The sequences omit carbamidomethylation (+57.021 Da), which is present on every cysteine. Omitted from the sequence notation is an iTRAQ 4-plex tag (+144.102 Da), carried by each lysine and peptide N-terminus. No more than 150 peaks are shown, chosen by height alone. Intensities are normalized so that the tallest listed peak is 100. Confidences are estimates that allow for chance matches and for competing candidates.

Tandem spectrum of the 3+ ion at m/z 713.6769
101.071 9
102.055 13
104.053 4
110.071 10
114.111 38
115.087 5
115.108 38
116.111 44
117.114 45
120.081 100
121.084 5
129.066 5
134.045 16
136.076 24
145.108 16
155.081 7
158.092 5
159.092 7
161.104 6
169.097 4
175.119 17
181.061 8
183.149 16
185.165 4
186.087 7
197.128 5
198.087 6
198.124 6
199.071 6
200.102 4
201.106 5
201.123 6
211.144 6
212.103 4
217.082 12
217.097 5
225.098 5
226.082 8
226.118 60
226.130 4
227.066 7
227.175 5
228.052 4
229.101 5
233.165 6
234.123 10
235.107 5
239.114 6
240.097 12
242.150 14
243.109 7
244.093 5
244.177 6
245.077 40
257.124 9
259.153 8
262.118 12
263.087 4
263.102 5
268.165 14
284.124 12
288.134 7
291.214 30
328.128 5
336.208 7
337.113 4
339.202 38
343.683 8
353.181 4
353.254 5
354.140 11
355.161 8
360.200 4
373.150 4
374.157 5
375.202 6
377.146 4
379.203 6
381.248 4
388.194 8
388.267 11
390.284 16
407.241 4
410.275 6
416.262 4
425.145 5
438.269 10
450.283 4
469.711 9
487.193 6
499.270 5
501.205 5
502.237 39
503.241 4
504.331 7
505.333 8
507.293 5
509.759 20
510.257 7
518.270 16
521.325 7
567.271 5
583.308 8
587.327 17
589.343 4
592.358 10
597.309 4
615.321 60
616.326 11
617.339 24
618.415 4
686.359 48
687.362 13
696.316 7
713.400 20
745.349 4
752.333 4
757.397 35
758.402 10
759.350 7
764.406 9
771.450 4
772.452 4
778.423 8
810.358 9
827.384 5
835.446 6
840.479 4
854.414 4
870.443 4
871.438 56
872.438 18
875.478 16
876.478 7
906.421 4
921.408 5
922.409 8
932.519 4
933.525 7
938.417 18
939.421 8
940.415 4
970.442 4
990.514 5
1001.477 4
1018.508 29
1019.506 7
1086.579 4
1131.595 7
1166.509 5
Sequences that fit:
1. NENLAANFLLQQNFDED - 0.99
Modified residues: only the fixed ones | Theoretical neutral mass: 2138.0038 Da | Precursor error: +2.4 ppm | Bonds covered: 11 of 16 | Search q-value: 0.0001 | Protein match: UV excision repair protein RAD23 homolog B (Rad23b, P54728) | Organism: Mus musculus
Fragment annotation:
| m/z | ion |
|---|---|
| 134.045 | y1 |
| 263.087 | y2 |
| 259.153 | b1 |
| 388.194 | b2 |
| 502.237 | b3 |
| 615.321 | b4 |
| 686.359 | b5 |
| 757.397 | b6 |
| 871.438 | b7 |
| 1018.508 | b8 |
| 1131.595 | b9 |
| 245.077 | y2-H2O |
| 597.309 | b4-H2O |
| 854.414 | b7-NH3 |
| 1001.477 | b8-NH3 |
| 360.200 | a2 |
| 587.327 | a4 |
| 990.514 | a8 |
| 257.124 | internal AAN |
| 375.202 | internal NFL |
| 377.146 | internal NFD |
| 101.071 | immonium Q |
| 102.055 | immonium E |
| 120.081 | immonium F |
| 145.108 | tag ion |
| 114.111 | tag reporter |
| 115.108 | tag reporter |
| 116.111 | tag reporter |
| 117.114 | tag reporter |
| 121.084 | immonium F 13C |
| 503.241 | b3 13C |
| 616.326 | b4 13C |
| 687.362 | b5 13C |
| 758.402 | b6 13C |
| 872.438 | b7 13C |
| 1019.506 | b8 13C |

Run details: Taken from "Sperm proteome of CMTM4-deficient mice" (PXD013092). Organism of origin: Mus musculus. Sample conditions: material: sperm; itraq mix: Cmtm4 knockout and wild type. Proteins were digested with trypsin. The measurements were made on Q Exactive.